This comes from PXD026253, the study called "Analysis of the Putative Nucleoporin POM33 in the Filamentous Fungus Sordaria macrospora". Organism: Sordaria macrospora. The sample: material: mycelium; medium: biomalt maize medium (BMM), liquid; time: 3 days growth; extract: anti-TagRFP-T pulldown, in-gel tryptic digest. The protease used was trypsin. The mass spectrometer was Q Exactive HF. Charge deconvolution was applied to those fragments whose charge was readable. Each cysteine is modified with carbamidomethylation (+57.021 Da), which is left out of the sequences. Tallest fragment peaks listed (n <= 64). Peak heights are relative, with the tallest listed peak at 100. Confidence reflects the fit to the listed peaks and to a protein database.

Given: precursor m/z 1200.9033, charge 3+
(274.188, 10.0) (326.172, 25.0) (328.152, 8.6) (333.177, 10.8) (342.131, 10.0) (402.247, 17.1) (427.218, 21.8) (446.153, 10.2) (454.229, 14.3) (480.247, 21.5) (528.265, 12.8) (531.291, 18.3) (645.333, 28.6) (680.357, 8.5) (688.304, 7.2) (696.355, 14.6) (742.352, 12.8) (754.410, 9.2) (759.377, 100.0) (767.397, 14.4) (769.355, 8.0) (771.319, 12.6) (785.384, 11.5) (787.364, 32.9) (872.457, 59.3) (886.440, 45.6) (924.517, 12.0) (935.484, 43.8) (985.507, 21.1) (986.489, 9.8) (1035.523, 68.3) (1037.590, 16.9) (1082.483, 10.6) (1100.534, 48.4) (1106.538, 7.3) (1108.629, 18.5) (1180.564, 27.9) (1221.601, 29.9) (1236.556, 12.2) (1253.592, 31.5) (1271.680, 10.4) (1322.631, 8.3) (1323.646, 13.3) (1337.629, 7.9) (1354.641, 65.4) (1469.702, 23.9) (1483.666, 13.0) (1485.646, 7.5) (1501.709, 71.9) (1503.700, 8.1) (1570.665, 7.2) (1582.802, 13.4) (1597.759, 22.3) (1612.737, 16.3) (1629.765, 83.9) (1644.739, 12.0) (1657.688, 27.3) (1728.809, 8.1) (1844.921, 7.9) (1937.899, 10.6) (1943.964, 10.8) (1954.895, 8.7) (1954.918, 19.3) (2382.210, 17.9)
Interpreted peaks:
mz,ion
333.177,y3 +DAK
480.247,y4 +F
680.357,y6 +SI
767.397,y7 +S
935.484,y9 +PA
1106.538,y11 +GN
1221.601,y12 +N(deam)
1483.666,y14 +DM(ox)
1570.665,y15 +S
1657.688,y16 +S
754.410,b8
924.517,b10 +GI
1037.590,b11 +L
1108.629,b12 +A
1271.680,b13 +Y
1844.921,b18
1943.964,b19 +V
1728.809,b17-NH3
Peptide matches:
  KASEGPLAGILAYTEDEVVSSDM(ox)N(deam)GNPASSIFDAK (85%)
Calculated mass: 3599.6825 Da | Error: +1.5 ppm | Share of listed intensity explained: 20% | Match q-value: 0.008 | Source protein: Glyceraldehyde-3-phosphate dehydrogenase (GPD, Q8WZN0) | Observed mass: 3599.688 Da | Order taken from the database: K1-A8, G9-I10, T14-V18, D22-M23, G25-N26, P27-A28, S30-I31, D33-K35